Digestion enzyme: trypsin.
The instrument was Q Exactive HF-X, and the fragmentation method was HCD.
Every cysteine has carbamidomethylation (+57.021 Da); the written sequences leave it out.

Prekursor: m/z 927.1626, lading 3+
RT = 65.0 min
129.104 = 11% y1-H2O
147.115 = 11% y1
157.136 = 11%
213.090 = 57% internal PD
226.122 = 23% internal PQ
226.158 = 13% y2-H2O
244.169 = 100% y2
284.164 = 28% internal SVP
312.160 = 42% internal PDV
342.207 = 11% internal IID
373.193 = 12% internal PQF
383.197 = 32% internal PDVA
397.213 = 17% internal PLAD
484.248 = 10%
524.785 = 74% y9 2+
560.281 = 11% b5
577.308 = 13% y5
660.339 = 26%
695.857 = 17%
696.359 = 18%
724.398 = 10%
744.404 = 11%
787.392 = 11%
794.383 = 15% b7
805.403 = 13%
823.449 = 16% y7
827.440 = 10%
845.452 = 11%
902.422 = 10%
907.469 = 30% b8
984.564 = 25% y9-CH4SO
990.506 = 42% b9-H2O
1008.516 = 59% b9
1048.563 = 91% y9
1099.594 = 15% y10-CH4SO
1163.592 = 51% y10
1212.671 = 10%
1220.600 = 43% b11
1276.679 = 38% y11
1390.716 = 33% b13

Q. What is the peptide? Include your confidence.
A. YPLADYALTPDVAIIDPQFVM(+15.99)SVPK (98%)